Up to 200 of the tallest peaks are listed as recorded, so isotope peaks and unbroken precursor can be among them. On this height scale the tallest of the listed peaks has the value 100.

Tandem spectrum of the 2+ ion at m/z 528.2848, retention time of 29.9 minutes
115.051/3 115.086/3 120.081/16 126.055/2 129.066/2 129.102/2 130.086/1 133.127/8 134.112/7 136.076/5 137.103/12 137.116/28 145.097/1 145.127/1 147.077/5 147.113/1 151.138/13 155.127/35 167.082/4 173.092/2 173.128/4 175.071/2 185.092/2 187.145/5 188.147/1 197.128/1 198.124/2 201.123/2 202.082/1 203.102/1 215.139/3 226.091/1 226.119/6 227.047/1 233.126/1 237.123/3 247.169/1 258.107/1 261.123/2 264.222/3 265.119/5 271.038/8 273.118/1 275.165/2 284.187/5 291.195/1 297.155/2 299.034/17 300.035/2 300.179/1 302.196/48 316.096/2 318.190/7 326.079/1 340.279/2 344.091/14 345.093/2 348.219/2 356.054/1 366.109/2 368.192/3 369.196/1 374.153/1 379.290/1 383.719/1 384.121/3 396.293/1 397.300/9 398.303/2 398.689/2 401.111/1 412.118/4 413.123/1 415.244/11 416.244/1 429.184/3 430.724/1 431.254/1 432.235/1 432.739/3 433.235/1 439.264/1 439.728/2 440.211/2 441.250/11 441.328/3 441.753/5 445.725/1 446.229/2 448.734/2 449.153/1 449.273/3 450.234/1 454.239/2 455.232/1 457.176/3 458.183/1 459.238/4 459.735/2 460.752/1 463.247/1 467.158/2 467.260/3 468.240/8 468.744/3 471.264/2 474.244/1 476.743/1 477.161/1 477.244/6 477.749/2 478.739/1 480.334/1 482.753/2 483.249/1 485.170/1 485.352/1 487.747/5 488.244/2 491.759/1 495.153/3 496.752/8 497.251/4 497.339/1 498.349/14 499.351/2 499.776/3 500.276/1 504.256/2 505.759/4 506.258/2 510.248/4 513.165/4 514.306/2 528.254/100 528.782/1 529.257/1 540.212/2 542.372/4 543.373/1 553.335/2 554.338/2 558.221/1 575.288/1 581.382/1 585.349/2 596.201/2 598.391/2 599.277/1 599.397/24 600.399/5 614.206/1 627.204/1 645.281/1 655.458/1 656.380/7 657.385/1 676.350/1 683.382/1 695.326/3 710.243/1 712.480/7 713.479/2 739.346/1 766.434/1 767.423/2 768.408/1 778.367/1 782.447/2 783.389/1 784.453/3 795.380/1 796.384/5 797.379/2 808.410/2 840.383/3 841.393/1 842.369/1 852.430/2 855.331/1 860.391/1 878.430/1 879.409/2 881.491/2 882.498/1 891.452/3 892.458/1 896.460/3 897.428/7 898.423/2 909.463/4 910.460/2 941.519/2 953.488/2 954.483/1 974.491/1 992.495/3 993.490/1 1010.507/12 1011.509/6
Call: SSPQAAVPYK(+8.01), probability 99%
Calculated mass: 1054.5539 Da
Intensity explained: 17%
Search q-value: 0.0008
From protein: Activity-dependent neuroprotector homeobox protein (ADNP, Q9H2P0)
Protein's organism: Homo sapiens
Residues the ladder does not order: none
Fragment assignments: 136.076 -> imm. Y | 137.116 -> y1-H2O | 147.077 -> a2 | 155.127 -> y1 | 175.071 -> b2 | 300.179 -> y2-H2O | 318.190 -> y2 | 415.244 -> y3 | 416.244 -> y3+i | 432.739 -> y8-NH3²⁺ | 441.250 -> y8²⁺ | 441.753 -> y8²⁺+i | 514.306 -> y4 | 585.349 -> y5 | 656.380 -> y6 | 657.385 -> y6+i | 767.423 -> y7-NH3 | 784.453 -> y7 | 881.491 -> y8 | 882.498 -> y8+i

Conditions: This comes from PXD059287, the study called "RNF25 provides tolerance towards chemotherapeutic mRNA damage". The specimen is from Homo sapiens. Sample conditions: strain: HAP1; material: cells; dose: 5 µM; time: 4 hours; extract: diGly (ubiquitin remnant) peptide enrichment. For digestion, trypsin was used. Acquisition: HCD on Q Exactive Plus.